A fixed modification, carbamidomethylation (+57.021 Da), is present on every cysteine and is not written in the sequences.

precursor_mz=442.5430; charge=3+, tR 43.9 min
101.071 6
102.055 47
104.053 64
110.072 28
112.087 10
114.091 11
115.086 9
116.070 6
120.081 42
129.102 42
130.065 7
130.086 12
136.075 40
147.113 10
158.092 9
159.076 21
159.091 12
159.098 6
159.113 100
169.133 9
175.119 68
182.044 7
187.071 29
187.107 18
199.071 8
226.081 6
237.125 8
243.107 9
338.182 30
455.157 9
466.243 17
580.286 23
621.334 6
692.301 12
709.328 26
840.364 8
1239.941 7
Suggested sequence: SVGELMENQYR [0.99]
Modifications: none; Chemical formula: C55H88N16O20S; Calculated monoisotopic mass: 1324.6082 Da; Error: -0.7 ppm; Intensity explained: 69%; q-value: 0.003; Measured neutral mass: 1324.607 Da; Order not shown by the fragments: S1-V2, G3-L5
Fragment ions: 101.071 is imm(Q); 102.055 is imm(E); 104.053 is imm(M); 112.087 is imm(R-NH3); 136.075 is imm(Y); 158.092 is y1-NH3; 159.076 is internal GE-CO; 159.113 is a2; 175.119 is y1; 187.071 is internal GE; 187.107 is b2; 243.107 is internal NQ; 338.182 is y2; 466.243 is y3; 580.286 is y4; 692.301 is y5-NH3; 709.328 is y5; 840.364 is y6

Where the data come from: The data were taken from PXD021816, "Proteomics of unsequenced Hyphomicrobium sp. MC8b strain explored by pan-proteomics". Sample species: Hyphomicrobium sp. MC8b. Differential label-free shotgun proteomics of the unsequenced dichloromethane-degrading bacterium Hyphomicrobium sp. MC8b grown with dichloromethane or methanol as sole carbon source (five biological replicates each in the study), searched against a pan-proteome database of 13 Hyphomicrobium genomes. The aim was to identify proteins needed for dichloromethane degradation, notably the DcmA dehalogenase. Cell pellets lysed in LDS buffer with bead beating; short SDS-PAGE, single gel band in-gel trypsin digestion; nanoLC C18 90-min gradient on Q Exactive HF, Top20 data-dependent HCD, label-free quantification. Sample conditions: strain: MC8b; material: cells; medium: mineral minimal medium; time: exponential phase; genome: PRJEB40967. Enzyme used for proteolysis: trypsin. The experiment used Q Exactive HF as its mass spectrometer.